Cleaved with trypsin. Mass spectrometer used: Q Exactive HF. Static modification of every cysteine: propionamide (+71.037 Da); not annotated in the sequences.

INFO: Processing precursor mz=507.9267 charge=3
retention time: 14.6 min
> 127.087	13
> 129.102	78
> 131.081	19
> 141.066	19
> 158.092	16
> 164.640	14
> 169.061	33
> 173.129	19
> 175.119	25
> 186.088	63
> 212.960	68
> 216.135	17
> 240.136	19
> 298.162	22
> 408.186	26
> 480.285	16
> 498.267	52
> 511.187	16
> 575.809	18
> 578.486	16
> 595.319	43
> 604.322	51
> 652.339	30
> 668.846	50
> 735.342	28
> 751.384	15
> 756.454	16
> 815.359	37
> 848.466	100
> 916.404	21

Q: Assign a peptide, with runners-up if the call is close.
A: ANEGSSKPVGPPPER
Conf.: firm, 99%
Other candidates: none

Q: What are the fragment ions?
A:
y1: 175.119
y4: 498.267
y5: 595.319
y5++: 298.162
y6: 652.339
y8: 848.466
y11++: 575.809
y12++: 604.322
y13++: 668.846
b2: 186.088
b2-NH3: 169.061
a2: 158.092
SK internal: 216.135

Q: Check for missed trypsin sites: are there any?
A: It has none.

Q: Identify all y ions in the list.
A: y1, y4, y5, y6, y8, y11, y12 and y13.

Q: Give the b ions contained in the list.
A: b2.